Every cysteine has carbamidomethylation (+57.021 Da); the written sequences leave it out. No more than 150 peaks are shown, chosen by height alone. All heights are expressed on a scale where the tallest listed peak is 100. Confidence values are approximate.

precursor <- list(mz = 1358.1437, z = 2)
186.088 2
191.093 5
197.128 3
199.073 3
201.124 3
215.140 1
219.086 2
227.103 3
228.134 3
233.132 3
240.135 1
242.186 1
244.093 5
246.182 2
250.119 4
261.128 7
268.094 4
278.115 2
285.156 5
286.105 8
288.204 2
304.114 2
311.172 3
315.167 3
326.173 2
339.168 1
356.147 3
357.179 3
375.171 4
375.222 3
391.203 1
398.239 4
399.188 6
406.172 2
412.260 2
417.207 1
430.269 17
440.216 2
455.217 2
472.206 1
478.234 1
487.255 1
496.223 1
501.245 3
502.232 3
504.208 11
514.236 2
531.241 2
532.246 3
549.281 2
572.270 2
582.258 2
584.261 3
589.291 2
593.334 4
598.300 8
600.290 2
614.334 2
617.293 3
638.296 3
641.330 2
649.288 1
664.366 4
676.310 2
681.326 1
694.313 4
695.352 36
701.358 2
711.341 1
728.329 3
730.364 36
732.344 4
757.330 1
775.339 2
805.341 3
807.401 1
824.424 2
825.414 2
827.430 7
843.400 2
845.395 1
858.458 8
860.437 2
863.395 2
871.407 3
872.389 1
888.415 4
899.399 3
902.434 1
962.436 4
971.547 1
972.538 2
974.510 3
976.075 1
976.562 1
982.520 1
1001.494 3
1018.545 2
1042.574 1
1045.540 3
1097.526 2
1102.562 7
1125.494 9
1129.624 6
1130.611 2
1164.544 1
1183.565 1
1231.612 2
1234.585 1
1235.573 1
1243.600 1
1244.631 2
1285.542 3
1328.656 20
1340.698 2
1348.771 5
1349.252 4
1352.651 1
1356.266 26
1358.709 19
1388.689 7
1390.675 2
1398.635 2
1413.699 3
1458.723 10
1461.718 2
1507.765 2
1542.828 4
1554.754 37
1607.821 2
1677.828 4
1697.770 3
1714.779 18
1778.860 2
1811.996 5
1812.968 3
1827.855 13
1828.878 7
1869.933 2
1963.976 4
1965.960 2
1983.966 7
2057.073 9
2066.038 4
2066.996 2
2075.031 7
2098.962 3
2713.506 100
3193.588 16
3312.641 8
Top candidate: M[+15.9949]LNEIDGVLCPEPEGAFYAYPSVK
Estimated probability: 99%
PTMs: oxidation on M1
Formula: C122H183N27O39S2
Calculated monoisotopic mass: 2714.2608 Da
Matched intensity: 27%
Bonds covered: 18 of 23
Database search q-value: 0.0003
Taxon: Streptomyces rimosus
Measured neutral mass: 2714.273 Da
Order taken from the database: M1-L2, G7-V8, P11-E12, P21-S22, V23-K24
Fragment assignments:
246.182	y2
430.269	y4
593.334	y5
664.366	y6
827.430	y7
974.510	y8
1045.540	y9
1102.562	y10
1231.612	y11
1328.656	y12
1554.754	y14
1714.779	y15
1827.855	y16
1983.966	y18
2098.962	y19
261.128	b2
375.171	b3
504.208	b4
617.293	b5
888.415	b8
1001.494	b9
412.260	y4-H2O
1697.770	y15-NH3
1965.960	y18-H2O
1097.526	y20-H2O++
197.128	b2-CH4SO
311.172	b3-CH4SO
440.216	b4-CH4SO
233.132	a2
339.168	int(LNE-H2O)
356.147	int(EPE)
357.179	int(LNE)
472.206	int(NEID)
502.232	int(PEGAF)

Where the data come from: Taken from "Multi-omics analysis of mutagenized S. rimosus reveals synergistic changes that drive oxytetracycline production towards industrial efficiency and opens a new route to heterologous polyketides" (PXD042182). The sample was taken from Streptomyces rimosus subsp. rimosus. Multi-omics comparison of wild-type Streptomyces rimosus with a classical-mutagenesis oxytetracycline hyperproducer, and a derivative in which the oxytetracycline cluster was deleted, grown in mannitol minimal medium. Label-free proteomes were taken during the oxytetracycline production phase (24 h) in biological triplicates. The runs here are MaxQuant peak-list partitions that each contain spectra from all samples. Recorded for this sample: material: cells. Peptides were generated by digestion with trypsin. These spectra were measured on Q Exactive HF. Processing: isotope clusters collapsed and converted to charge 1; other peaks left as measured.